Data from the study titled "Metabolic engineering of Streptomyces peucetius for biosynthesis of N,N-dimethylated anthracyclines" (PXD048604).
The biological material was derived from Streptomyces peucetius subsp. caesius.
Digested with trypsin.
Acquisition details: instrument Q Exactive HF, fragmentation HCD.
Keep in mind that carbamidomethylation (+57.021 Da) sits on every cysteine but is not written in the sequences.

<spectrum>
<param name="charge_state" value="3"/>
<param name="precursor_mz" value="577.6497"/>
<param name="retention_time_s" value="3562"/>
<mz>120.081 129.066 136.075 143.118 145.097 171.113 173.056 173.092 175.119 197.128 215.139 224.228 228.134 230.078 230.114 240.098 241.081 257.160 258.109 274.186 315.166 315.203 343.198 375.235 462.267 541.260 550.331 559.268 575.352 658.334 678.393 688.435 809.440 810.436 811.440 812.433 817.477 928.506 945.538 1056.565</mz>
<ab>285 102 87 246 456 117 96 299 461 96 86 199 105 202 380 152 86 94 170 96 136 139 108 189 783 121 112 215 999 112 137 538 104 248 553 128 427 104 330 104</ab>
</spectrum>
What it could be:
1. TAGLTDVQQEILSTVR	secure, 99%
Molecular formula: C73H127N21O27 | Calculated monoisotopic mass: 1729.9210 Da | Bonds covered: 13 of 15 | Neutral mass: 1729.927 Da | Stretches of unproven order: T1-A2, T5-D6
Peaks accounted for:
- y1, 175.12
- y2, 274.19
- y3, 375.24
- y4, 462.27
- y5, 575.35
- y6, 688.44
- y7, 817.48
- y8, 945.54
- b2, 173.09
- b3, 230.11
- b4, 343.20
- b6, 559.27
- b7, 658.33
- y2-NH3, 257.16
- y8-NH3, 928.51
- y9-NH3, 1056.57
- b6-H2O, 541.26
- a2, 145.10
- a4, 315.20
- internal-AG, 129.07
- internal-GL-CO, 143.12
- internal-GL, 171.11
- internal-LT-H2O, 197.13
- internal-LT, 215.14
- internal-VQ, 228.13
- internal-QE-H2O, 240.10
- internal-QE, 258.11